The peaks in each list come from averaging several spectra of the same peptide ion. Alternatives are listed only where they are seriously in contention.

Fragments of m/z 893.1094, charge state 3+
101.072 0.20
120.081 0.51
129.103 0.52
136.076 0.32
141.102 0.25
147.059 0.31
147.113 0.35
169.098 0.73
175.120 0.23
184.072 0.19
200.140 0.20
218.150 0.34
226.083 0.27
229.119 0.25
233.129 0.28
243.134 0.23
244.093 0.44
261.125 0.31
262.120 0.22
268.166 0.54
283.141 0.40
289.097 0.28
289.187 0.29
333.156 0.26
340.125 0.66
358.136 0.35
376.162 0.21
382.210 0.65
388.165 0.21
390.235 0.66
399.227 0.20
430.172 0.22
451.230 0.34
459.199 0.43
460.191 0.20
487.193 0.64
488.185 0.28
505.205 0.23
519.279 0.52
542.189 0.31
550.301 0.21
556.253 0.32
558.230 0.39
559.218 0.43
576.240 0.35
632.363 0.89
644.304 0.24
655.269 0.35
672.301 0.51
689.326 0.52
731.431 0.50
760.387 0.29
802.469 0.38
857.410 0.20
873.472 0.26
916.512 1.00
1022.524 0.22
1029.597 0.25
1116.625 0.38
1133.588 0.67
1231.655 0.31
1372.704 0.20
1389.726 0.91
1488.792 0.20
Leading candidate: ENNFALPAVNC(+15.99)VGTDSINAVLETAAK
Confidence: confident, 99%
PTMs: oxidation on C11
Calculated mass: 2676.3065 Da
Matched intensity: 70%
Cleavages seen: 20 of 25
Species: Escherichia coli
Stretches of unproven order: E1-N2, P7-A8, V9-C11, G13-T14
Fragment ions:
101.072 0.20 (n/a)
120.081 0.51 (imm F)
129.103 0.52 (y1-H2O)
136.076 0.32 (n/a)
141.102 0.25 (internal PA-CO)
147.059 0.31 (n/a)
147.113 0.35 (y1)
169.098 0.73 (internal PA)
175.120 0.23 (n/a)
184.072 0.19 (n/a)
200.140 0.20 (y2-H2O)
218.150 0.34 (y2)
226.083 0.27 (b2-H2O)
229.119 0.25 (n/a)
233.129 0.28 (n/a)
243.134 0.23 (internal LE)
244.093 0.44 (b2)
261.125 0.31 (n/a)
262.120 0.22 (internal NF)
268.166 0.54 (internal PAV)
283.141 0.40 (n/a)
289.097 0.28 (n/a)
289.187 0.29 (y3)
333.156 0.26 (internal NFA)
340.125 0.66 (b3-H2O)
358.136 0.35 (b3)
376.162 0.21 (internal NNF)
382.210 0.65 (internal PAVN)
388.165 0.21 (n/a)
390.235 0.66 (y4)
399.227 0.20 (n/a)
430.172 0.22 (n/a)
451.230 0.34 (n/a)
459.199 0.43 (n/a)
460.191 0.20 (n/a)
487.193 0.64 (b4-H2O)
488.185 0.28 (n/a)
505.205 0.23 (b4)
519.279 0.52 (y5)
542.189 0.31 (n/a)
550.301 0.21 (y11-NH3++)
556.253 0.32 (n/a)
558.230 0.39 (b5-H2O)
559.218 0.43 (b5-NH3)
576.240 0.35 (b5)
632.363 0.89 (y6)
644.304 0.24 (n/a)
655.269 0.35 (n/a)
672.301 0.51 (b6-NH3)
689.326 0.52 (b6)
731.431 0.50 (y7)
760.387 0.29 (n/a)
802.469 0.38 (y8)
857.410 0.20 (b8)
873.472 0.26 (n/a)
916.512 1.00 (y9)
1022.524 0.22 (n/a)
1029.597 0.25 (y10)
1116.625 0.38 (y11)
1133.588 0.67 (n/a)
1231.655 0.31 (y12)
1372.704 0.20 (y14-NH3)
1389.726 0.91 (y14)
1488.792 0.20 (y15)

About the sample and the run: Sample from Escherichia coli. For these spectra the fragmentation method was HCD.